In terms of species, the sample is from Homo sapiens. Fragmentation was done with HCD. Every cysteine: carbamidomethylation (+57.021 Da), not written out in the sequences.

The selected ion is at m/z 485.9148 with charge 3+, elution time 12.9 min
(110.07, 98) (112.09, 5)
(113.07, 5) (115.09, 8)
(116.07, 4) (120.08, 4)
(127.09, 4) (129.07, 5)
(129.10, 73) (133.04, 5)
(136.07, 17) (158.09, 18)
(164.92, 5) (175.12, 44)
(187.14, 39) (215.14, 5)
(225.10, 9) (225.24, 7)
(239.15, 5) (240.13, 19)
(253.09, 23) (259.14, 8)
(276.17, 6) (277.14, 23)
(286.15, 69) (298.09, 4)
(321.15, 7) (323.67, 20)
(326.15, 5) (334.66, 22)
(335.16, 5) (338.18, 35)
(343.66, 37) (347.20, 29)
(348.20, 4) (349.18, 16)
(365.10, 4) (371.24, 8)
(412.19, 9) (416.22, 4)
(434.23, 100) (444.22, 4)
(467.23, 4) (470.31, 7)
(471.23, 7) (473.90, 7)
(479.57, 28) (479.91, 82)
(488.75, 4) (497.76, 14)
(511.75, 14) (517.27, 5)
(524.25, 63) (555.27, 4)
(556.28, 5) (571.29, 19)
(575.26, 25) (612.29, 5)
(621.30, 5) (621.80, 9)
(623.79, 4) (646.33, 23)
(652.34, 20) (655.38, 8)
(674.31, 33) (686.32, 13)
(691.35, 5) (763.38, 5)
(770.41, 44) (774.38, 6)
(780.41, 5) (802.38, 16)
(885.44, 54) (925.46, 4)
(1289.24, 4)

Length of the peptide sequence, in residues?
Residue count: 13.

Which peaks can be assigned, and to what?
| m/z | ion |
|---|---|
| 434.23 | y4 |
| 110.07 | Imm-H |
| 479.91 | precursor-H2O+++ |
| 286.15 | y5++ |
| 885.44 | b8 |
| 175.12 | y1 |
| 770.41 | b7 |
| 187.14 | a2 |
| 343.66 | y6++ |
| 347.20 | y3 |
| 253.09 | int(DH) |
| 277.14 | y5-H2O++ |
| 334.66 | y6-H2O++ |
| 571.29 | y5 |
| 158.09 | y1-NH3 |
| 511.75 | b9++ |
| 686.32 | y6 |
| 225.10 | int(HS) |
| 259.14 | y2-NH3 |
| 371.24 | b3 |
| 655.38 | b6 |
| 470.31 | b4 |
| 276.17 | y2 |
| 215.14 | b2 |
| 335.16 | y6-NH3++ |
| 612.29 | y11-H2O++ |
| 621.30 | y11++ |
| 112.09 | Imm-R-NH3 |
| 416.22 | y4-H2O |
| 555.27 | b10++ |

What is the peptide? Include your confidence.
TLRVQGN(+0.98)DHSATR (very high, 98%)

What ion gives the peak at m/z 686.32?
m/z 686.32: y6, the last 6 residues (DHSATR), charge 1+.